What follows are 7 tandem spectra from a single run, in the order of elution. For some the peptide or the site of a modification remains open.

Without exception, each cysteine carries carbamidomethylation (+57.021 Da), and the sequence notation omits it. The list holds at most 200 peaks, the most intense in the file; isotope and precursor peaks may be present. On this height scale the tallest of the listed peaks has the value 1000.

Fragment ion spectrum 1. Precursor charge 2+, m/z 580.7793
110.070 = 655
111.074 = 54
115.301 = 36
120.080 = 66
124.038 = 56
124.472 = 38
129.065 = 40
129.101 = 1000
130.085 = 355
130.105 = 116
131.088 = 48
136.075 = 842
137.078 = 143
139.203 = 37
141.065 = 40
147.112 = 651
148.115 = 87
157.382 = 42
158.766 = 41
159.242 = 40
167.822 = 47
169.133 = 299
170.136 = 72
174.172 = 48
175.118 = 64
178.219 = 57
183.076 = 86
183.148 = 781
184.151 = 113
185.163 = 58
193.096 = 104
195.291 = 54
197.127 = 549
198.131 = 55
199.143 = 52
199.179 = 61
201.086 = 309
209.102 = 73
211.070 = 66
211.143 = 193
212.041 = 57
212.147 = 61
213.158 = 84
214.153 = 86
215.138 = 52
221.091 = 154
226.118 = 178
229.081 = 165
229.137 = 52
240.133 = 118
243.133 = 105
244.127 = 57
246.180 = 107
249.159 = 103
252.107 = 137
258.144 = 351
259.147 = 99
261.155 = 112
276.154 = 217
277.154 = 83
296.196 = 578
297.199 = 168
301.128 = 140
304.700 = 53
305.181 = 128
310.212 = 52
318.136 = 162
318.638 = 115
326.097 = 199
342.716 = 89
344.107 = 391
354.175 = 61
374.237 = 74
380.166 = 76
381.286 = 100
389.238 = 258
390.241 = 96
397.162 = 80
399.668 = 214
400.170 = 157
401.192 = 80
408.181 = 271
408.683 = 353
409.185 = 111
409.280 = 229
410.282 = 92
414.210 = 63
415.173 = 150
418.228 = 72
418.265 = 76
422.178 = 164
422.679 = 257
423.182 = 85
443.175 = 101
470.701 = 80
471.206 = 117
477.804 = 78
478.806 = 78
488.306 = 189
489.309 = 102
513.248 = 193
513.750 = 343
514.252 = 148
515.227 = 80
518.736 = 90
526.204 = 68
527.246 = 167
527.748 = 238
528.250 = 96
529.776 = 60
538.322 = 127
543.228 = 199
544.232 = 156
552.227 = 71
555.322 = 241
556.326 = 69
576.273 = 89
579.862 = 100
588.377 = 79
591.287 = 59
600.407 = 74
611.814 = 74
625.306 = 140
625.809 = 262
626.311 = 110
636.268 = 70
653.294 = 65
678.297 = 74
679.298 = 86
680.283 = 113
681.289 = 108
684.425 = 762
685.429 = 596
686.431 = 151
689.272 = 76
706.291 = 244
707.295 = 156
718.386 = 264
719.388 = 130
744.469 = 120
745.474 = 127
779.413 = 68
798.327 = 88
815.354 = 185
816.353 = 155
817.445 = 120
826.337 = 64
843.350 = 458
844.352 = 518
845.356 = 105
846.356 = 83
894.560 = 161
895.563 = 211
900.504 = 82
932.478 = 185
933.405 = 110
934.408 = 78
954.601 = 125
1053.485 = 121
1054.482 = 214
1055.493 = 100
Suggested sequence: (+26.02)-DSDVYHLGTK [fairly confident, 85%]; else something else [doubtful, 15%]
Calculated monoisotopic mass: 1159.5510 Da
From protein: Metal dependent phosphohydrolase (Fjoh_4472, A5FBE2)
Labelled peaks:
  147.11 y1
  305.18 y3
  418.27 y4
  555.32 y5
  718.39 y6
  817.45 y7
  932.48 y8
  229.08 b2
  344.11 b3
  443.18 b4
  129.10 y1-H2O
  130.09 y1-NH3
  211.07 b2-H2O
  326.10 b3-H2O
  201.09 a2
  414.21 int. YHL
  110.07 immonium H
  136.08 immonium Y
  111.07 immonium H M+1
  130.11 y1-H2O M+1
  131.09 y1-NH3 M+1
  137.08 immonium Y M+1
  148.12 y1 M+1
  556.33 y5 M+1
  719.39 y6 M+1

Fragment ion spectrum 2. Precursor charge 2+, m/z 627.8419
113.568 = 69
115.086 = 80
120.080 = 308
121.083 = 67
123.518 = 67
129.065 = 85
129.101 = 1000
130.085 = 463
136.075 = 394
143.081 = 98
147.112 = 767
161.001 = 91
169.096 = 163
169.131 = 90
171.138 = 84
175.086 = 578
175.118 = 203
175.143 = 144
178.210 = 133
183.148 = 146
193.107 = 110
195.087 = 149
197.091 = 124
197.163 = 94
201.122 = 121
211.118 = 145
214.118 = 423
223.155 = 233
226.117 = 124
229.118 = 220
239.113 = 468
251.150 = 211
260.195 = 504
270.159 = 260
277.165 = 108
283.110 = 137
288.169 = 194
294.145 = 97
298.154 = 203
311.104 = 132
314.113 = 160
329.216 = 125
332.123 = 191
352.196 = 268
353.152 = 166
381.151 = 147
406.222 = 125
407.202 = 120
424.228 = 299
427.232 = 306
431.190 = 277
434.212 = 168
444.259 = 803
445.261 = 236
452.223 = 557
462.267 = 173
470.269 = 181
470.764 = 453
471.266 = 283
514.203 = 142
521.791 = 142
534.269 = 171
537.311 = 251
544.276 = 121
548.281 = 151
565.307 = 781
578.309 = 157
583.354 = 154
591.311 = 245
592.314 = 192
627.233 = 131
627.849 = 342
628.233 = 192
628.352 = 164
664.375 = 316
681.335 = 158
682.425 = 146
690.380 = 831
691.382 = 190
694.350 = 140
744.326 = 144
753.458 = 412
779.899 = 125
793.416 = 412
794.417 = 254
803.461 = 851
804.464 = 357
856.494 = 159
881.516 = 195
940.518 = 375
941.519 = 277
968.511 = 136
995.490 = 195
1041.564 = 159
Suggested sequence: VNTHIVEW(+15.99)LK [fairly confident, 90%]
Calculated monoisotopic mass: 1253.6768 Da
From protein: NH(3)-dependent NAD(+) synthetase (Fjoh_1792, A5FJ01)
Labelled peaks:
  147.11 y1
  260.20 y2
  462.27 y3
  591.31 y4
  690.38 y5
  803.46 y6
  940.52 y7
  470.76 y7(2+)
  1041.56 y8
  578.31 y9(2+)
  214.12 b2
  452.22 b4
  565.31 b5
  664.38 b6
  793.42 b7
  995.49 b8
  129.10 y1-H2O
  130.09 y1-NH3
  444.26 y3-H2O
  197.09 b2-NH3
  434.21 b4-H2O
  548.28 b5-NH3
  424.23 a4
  537.31 a5
  352.20 int. THI
  353.15 int. NTH
  431.19 int. VEW(+15.99)
  544.28 int. IVEW(+15.99)
  445.26 y3-H2O M+1
  471.27 y7(2+) M+1
  592.31 y4 M+1
  691.38 y5 M+1
  794.42 b7 M+1
  804.46 y6 M+1
  941.52 y7 M+1

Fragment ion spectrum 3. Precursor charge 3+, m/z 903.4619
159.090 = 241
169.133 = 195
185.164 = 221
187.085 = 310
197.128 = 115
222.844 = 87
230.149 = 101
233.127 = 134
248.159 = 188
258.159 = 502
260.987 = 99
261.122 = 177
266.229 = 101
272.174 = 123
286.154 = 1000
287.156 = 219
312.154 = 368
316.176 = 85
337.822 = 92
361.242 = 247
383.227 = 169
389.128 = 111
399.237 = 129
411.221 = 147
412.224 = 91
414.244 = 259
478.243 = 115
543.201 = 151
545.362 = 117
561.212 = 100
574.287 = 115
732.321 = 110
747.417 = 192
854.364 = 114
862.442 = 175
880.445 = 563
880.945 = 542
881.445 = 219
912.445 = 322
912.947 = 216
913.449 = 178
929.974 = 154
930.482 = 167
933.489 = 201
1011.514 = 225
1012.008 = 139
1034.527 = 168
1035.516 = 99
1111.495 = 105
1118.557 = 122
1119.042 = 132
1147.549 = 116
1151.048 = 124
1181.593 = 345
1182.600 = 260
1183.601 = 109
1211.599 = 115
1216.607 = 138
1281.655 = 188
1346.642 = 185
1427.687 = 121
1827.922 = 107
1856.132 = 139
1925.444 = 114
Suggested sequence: VWLQGEQNDDKIVFTADSDAILTK picked at isotope +2 [tentative, 55%]; else VWLQGEQN(+0.98)DDKIVFTADSDAILTK picked at isotope +1 [doubtful, 20%]; else VWLQ(+0.98)GEQNDDKIVFTADSDAILTK picked at isotope +1 [doubtful, 5%]; else VWLQGEQ(+0.98)NDDKIVFTADSDAILTK picked at isotope +1 [doubtful, 5%]
A deamidated peptide is hard to tell from a heavier isotope of the unmodified one.
From protein: Fe-S metabolism associated SufE (Fjoh_1176, A5FKR7)
Labelled peaks under the best match:
  248.16 y2
  361.24 y3
  545.36 y5
  747.42 y7
  862.44 y8
  933.49 y9
  1034.53 y10
  1181.59 y11
  286.15 b2
  399.24 b3
  230.15 y2-H2O
  258.16 a2
  389.13 int. ADSD
  159.09 immonium W
  287.16 b2 M+1
  1182.60 y11 M+1
  1183.60 y11 M+2

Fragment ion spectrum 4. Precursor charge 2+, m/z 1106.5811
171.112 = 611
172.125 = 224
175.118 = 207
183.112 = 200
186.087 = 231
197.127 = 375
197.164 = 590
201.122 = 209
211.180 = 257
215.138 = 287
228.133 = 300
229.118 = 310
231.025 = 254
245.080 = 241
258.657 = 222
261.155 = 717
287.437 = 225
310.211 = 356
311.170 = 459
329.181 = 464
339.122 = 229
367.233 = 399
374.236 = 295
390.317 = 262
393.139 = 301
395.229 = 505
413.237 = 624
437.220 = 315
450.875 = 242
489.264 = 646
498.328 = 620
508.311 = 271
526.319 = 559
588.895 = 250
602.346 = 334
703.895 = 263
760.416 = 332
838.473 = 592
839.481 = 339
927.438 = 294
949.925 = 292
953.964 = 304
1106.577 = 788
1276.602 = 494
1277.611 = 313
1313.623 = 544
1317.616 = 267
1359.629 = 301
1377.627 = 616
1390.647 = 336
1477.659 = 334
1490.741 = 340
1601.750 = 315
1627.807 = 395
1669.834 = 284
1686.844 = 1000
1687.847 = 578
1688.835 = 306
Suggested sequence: (+42.01)-KIELPVITGSENESAIDINK [fairly confident, 90%]
Calculated monoisotopic mass: 2211.1634 Da
From protein: Citrate synthase (Fjoh_0367, A5FN11)
Labelled peaks:
  261.16 y2
  374.24 y3
  489.26 y4
  602.35 y5
  760.42 y7
  1276.60 y12
  1377.63 y13
  1490.74 y14
  1686.84 y16
  171.11 b1
  413.24 b3
  526.32 b4
  1359.63 y13-H2O
  1669.83 y16-NH3
  395.23 b3-H2O
  508.31 b4-H2O
  498.33 a4
  1106.58 precursor(2+)
  310.21 int. LPV
  1277.61 y12 M+1
  1687.85 y16 M+1

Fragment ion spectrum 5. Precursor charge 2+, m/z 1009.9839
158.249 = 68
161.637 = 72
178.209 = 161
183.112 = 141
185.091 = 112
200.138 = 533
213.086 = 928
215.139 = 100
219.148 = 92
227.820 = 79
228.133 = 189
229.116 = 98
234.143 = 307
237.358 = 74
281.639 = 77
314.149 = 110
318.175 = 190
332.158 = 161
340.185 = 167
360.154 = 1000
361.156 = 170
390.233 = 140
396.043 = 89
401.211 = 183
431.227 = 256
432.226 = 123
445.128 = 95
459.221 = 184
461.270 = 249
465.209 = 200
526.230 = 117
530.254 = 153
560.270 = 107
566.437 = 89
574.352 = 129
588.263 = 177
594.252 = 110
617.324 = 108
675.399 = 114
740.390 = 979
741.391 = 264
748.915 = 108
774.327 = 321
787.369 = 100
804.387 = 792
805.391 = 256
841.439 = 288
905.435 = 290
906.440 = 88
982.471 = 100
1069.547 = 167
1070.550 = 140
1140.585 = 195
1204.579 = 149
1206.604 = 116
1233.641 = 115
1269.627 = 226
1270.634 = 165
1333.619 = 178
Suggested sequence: NLPDFVEADITPLEM(+15.99)GNK [fairly confident, 90%]
Calculated monoisotopic mass: 2017.9667 Da
From protein: Large ribosomal subunit protein bL25 (rplY, A5FKV4)
Labelled peaks:
  318.18 y3
  465.21 y4
  594.25 y5
  804.39 y7
  905.44 y8
  1204.58 y11
  1333.62 y12
  228.13 b2
  401.21 y4-CH4SO
  530.25 y5-CH4SO
  740.39 y7-CH4SO
  841.44 y8-CH4SO
  1069.55 y10-CH4SO
  1140.59 y11-CH4SO
  1269.63 y12-CH4SO
  200.14 a2
  340.19 int. PLE
  360.15 int. PDF
  459.22 int. PDFV
  588.26 int. PDFVE
  361.16 int. PDF M+1
  741.39 y7-CH4SO M+1
  805.39 y7 M+1
  906.44 y8 M+1
  1070.55 y10-CH4SO M+1
  1270.63 y12-CH4SO M+1

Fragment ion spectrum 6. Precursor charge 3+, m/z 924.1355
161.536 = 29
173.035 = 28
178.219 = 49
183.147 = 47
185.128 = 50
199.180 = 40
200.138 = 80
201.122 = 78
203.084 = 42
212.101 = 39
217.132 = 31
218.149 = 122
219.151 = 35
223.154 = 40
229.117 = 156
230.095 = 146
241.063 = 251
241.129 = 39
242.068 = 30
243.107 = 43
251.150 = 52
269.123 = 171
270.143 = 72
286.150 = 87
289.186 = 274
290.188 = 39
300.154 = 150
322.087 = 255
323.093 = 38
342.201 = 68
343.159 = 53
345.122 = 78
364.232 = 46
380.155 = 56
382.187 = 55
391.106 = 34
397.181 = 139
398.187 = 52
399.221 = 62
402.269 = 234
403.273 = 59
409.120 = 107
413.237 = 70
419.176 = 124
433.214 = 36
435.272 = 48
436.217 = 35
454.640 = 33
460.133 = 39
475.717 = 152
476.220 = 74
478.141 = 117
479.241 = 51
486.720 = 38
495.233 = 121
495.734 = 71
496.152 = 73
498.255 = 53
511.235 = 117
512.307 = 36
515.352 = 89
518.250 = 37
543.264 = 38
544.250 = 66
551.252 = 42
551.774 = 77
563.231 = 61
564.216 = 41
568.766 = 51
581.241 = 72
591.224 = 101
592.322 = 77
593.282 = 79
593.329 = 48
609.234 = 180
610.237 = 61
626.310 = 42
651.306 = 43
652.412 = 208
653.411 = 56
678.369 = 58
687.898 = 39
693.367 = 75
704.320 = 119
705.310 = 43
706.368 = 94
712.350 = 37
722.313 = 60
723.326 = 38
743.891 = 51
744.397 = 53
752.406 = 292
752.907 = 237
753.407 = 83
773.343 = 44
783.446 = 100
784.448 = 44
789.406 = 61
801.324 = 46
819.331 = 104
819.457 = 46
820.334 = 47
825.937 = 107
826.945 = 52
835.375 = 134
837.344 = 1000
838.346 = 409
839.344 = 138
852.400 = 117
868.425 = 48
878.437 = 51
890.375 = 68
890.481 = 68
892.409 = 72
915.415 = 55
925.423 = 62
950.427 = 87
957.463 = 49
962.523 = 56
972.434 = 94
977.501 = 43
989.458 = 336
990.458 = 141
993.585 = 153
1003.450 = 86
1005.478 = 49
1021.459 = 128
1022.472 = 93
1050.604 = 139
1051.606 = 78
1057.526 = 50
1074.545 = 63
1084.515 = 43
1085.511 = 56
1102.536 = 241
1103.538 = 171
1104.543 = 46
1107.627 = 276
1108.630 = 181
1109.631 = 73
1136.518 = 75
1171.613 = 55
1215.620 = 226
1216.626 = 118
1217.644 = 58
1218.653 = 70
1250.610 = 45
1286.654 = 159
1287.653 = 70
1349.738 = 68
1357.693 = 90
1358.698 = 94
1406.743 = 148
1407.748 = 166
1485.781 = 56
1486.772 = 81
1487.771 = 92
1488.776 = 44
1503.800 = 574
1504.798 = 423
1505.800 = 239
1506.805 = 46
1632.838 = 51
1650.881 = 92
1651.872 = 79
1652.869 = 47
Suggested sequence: (+43.01)-M(+15.99)MSSLLDLAVFPGNQGGPLMHIIAAK [tentative, 60%]; else (+43.01)-MM(+15.99)SSLLDLAVFPGNQGGPLMHIIAAK [doubtful, 20%]; else something else [doubtful, 20%]
The doubt is over which residue is modified.
Labelled peaks under the best match:
  218.15 y2
  289.19 y3
  402.27 y4
  515.35 y5
  652.41 y6
  783.45 y7
  993.59 y9
  1050.60 y10
  1107.63 y11
  1349.74 y13
  1406.74 y14
  1503.80 y15
  752.41 y15(2+)
  1650.88 y16
  825.94 y16(2+)
  322.09 b2
  409.12 b3
  496.15 b4
  609.23 b5
  722.31 b6
  837.34 b7
  950.43 b8
  1021.46 b9
  200.14 y2-H2O
  201.12 y2-NH3
  1218.65 y12-NH3
  1486.77 y15-NH3
  743.89 y15-NH3(2+)
  345.12 b3-CH4SO
  391.11 b3-H2O
  478.14 b4-H2O
  591.22 b5-H2O
  773.34 b7-CH4SO
  819.33 b7-H2O
  957.46 b9-CH4SO
  1003.45 b9-H2O
  581.24 a5
  185.13 int. LA
  212.10 int. GGP
  223.15 int. HI-CO
  229.12 int. LD
  243.11 int. NQ
  251.15 int. HI
  269.12 int. PGN
  300.15 int. DLA
  342.20 int. LLD
  364.23 int. HII
  382.19 int. LMH
  397.18 int. PGNQ
  399.22 int. DLAV
  413.24 int. LDLA
  435.27 int. HIIA
  479.24 int. PLMH
  592.32 int. PLMHI
  219.15 y2 M+1
  290.19 y3 M+1
  323.09 b2 M+1
  398.19 int. PGNQ M+1
  403.27 y4 M+1
  593.33 int. PLMHI M+1
  610.24 b5 M+1
  653.41 y6 M+1
  744.40 y15-NH3(2+) M+1
  752.91 y15(2+) M+1
  753.41 y15(2+) M+2
  784.45 y7 M+1
  820.33 b7-H2O M+1
  838.35 b7 M+1
  839.34 b7 M+2
  1051.61 y10 M+1
  1108.63 y11 M+1
  1109.63 y11 M+2
  1407.75 y14 M+1
  1487.77 y15-NH3 M+1
  1488.78 y15-NH3 M+2
  1504.80 y15 M+1
  1505.80 y15 M+2
  1506.81 y15 M+3
  1651.87 y16 M+1
  1652.87 y16 M+2

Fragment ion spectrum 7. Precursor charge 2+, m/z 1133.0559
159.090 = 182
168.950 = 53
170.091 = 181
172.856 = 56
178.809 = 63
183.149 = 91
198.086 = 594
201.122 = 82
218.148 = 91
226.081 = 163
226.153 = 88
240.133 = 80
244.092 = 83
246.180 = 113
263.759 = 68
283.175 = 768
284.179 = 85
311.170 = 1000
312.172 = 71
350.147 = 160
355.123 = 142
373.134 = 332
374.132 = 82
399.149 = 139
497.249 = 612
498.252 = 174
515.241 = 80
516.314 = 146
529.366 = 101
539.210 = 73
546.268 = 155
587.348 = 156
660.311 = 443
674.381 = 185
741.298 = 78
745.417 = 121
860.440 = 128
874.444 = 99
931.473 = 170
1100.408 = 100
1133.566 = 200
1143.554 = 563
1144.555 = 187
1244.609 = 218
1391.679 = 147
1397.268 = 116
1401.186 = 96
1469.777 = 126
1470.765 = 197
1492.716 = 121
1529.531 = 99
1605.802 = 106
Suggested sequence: (+26.02)-NGIWYLTFTPDADASANGVVK [fairly confident, 90%]
Calculated monoisotopic mass: 2264.1113 Da
From protein: beta-N-acetylhexosaminidase (Fjoh_4808, A5FAG5)
Labelled peaks:
  246.18 y2
  516.31 y5
  587.35 y6
  674.38 y7
  745.42 y8
  860.44 y9
  931.47 y10
  1143.55 y12
  1244.61 y13
  1391.68 y14
  1492.72 y15
  1605.80 y16
  198.09 b2
  311.17 b3
  497.25 b4
  660.31 b5
  874.44 b7
  515.24 y11-NH3(2+)
  170.09 a2
  283.18 a3
  350.15 int. WY
  373.13 int. DADA
  399.15 int. PDAD
  159.09 immonium W
  284.18 a3 M+1
  312.17 b3 M+1
  498.25 b4 M+1
  1144.56 y12 M+1

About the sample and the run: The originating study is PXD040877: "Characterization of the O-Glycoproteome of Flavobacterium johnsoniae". The analysed material came from Flavobacterium johnsoniae UW101. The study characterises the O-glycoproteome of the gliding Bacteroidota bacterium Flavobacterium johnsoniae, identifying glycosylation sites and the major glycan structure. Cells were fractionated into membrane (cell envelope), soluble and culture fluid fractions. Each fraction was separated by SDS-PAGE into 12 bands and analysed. Sample conditions: strain: UW101; material: soluble fraction; extract: SDS-PAGE gel bands, trypsin digest. enzyme=trypsin. The instrument was Orbitrap Fusion Lumos.